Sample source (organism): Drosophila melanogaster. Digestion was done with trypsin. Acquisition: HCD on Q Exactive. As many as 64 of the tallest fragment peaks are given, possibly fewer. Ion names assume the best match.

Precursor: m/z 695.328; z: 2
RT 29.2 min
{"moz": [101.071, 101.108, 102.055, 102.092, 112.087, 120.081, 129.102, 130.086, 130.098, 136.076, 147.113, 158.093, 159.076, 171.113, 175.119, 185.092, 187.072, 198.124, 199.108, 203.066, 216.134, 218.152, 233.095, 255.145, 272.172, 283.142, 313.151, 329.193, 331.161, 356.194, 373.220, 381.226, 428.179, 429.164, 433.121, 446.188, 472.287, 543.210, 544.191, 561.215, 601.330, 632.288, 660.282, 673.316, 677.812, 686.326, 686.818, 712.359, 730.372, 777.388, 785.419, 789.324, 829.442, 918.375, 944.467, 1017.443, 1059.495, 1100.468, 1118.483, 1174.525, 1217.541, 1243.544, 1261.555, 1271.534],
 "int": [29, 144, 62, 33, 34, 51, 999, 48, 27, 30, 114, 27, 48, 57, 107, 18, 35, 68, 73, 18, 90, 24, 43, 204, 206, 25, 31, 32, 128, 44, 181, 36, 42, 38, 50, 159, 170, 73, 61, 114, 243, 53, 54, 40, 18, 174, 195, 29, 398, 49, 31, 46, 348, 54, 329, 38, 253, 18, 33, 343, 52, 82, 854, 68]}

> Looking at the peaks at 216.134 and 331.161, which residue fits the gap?
Observed 115.027, residue mass 115.027, matched to aspartate (D).

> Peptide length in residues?
The peptide has 12 residues.

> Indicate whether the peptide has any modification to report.
Nope.

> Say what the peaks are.
175.12 is y1 +R | 272.17 is y2 +P | 373.22 is y3 +T | 472.29 is y4 +V | 601.33 is y5 +E | 730.37 is y6 +E | 829.44 is y7 +V | 944.47 is y8 +D | 1059.50 is y9 +D | 1174.53 is y10 +D | 1261.56 is y11 +S | 216.13 is b2 +KS | 331.16 is b3 +D | 446.19 is b4 +D | 561.22 is b5 +D | 660.28 is b6 +V | 789.32 is b7 +E | 918.38 is b8 +E | 1017.44 is b9 +V | 1118.48 is b10 +T | 158.09 is y1-NH3 | 255.15 is y2-NH3 | 356.19 is y3-NH3 | 712.36 is y6-H2O | 1243.54 is y11-H2O | 198.12 is b2-H2O | 199.11 is b2-NH3 | 313.15 is b3-H2O | 428.18 is b4-H2O | 429.16 is b4-NH3 | 543.21 is b5-H2O | 544.19 is b5-NH3 | 1100.47 is b10-H2O | 101.11 is a1 | 632.29 is a6 | 686.33 is precursor-H2O++ | 686.82 is precursor-NH3++ | 203.07 is int SD | 433.12 is int SDDD | 102.06 is imm(E) | 112.09 is imm(R-NH3)

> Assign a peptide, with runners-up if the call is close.
KSDDDVEEVTPR
Probability correct: 99%

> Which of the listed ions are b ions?
b2, b3, b4, b5, b6, b7, b8, b9 and b10.

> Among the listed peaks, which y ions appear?
y1, y2, y3, y4, y5, y6, y7, y8, y9, y10 and y11.

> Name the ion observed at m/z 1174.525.
m/z 1174.525 represents y10, namely the last 10 residues (DDDVEEVTPR), charge 1+.